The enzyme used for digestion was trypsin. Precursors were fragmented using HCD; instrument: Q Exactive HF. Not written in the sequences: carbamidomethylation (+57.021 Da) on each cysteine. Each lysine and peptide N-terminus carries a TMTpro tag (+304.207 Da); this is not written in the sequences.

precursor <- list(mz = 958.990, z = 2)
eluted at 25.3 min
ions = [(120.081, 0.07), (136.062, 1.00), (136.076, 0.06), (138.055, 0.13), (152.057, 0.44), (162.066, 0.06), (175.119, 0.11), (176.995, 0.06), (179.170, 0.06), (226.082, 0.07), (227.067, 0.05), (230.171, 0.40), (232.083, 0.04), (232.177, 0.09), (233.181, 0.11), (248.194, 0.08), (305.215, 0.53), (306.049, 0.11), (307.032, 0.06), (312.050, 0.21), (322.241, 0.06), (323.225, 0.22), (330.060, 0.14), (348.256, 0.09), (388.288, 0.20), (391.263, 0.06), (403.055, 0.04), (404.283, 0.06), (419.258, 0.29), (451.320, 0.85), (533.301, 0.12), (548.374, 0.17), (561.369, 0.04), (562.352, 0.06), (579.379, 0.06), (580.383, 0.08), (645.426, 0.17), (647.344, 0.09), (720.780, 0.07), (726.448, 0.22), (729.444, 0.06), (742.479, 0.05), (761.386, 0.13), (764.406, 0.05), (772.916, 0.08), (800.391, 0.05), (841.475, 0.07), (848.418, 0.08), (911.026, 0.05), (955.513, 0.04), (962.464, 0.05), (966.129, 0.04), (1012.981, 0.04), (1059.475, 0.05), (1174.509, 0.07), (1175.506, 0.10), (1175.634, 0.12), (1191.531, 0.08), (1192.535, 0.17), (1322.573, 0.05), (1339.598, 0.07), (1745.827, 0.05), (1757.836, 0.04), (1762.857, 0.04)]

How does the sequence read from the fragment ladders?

The precursor has m/z 958.990 and charge 2+, which gives a neutral mass of 1915.965 Da.

y ions: C-terminus first, starting mass water plus a proton (19.018):
y1 451.320: +432.302 = K(+304.21)
y2 579.379: +128.059 = Q
y3 726.448: +147.069 = F
y4 841.475: +115.027 = D
y5 955.513: +114.038 = N
What is left from the last y ion to MH+: 961.46 = a gap (residues unknown)

b series, N-terminal residue first, counted from a proton (1.007):
b1 419.258: +418.251 = N with the terminal +304.21
b2 533.301: +114.043 = N
b3 647.344: +114.043 = N
b4 761.386: +114.042 = N
b5 848.418: +87.032 = S
b6 962.464: +114.046 = N
b8 1191.531: +229.067 = a gap that fits D + N (order open)
Gap between the last b ion and the whole peptide (MH+, less water): 707.43 = a gap (residues unknown)

The peptide that matches is NNNNSNNDFQK, with a calculated mass of 1915.963 Da.

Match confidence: high
Labelled peaks: y1 (451.320), y2 (579.379), y3 (726.448), y4 (841.475), y5 (955.513), b1 (419.258), b2 (533.301), b3 (647.344), b4 (761.386), b5 (848.418), b6 (962.464), b8 (1191.531), y2-H2O (561.369), y2-NH3 (562.352), b7-NH3 (1059.475), b8-NH3 (1174.509), a1 (391.263), immonium F (120.081), cleaved tag (305.215), b8-NH3 13C (1175.506)